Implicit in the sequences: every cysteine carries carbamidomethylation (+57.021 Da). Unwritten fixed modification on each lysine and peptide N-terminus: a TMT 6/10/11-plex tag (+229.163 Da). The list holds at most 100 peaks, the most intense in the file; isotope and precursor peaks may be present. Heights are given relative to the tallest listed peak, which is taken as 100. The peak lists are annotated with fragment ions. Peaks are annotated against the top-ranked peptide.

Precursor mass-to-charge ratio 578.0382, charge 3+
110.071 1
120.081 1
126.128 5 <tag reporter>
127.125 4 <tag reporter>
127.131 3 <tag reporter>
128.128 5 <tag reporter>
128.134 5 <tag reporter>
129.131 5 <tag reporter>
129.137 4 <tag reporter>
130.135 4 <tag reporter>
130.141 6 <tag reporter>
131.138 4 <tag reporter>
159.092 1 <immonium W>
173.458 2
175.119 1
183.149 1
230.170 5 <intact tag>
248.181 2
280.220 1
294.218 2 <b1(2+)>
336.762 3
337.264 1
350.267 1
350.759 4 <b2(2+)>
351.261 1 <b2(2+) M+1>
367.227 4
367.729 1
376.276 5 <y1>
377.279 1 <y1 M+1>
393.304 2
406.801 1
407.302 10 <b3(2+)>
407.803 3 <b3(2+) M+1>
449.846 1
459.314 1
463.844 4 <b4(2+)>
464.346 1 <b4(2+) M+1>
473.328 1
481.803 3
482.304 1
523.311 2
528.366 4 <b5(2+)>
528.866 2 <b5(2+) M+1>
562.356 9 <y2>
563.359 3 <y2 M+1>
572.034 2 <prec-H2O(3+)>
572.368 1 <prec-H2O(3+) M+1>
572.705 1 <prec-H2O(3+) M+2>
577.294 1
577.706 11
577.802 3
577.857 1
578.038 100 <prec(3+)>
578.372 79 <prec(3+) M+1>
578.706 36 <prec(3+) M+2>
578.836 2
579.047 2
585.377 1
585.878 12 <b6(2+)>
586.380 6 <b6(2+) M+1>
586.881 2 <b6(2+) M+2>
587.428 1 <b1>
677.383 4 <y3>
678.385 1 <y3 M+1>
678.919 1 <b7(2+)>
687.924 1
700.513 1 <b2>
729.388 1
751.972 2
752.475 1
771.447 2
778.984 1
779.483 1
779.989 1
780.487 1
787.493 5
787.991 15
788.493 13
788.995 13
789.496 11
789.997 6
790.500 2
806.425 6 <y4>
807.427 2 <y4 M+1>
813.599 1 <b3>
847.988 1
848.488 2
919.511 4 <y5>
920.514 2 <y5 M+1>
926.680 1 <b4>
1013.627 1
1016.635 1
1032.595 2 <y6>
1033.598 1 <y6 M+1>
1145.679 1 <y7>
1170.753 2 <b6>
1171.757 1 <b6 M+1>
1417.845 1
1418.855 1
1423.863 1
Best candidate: KILIEDWK
Match probability: 0.99
Modifications: only the fixed ones
Formula: C74[13C]12H141N14[15N]3O19
Precursor error: +1.4 ppm
Explained intensity: 74%
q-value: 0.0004
Protein match: Glucosidase 2 subunit beta (PRKCSH, P14314)
Protein positions: 142-149
Taxon: Homo sapiens

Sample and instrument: The material is from Homo sapiens. Recorded for this sample: material: sperm from semen; clinical group: normal. Digestion protease: trypsin. Recorded with HCD fragmentation (instrument: Orbitrap Fusion).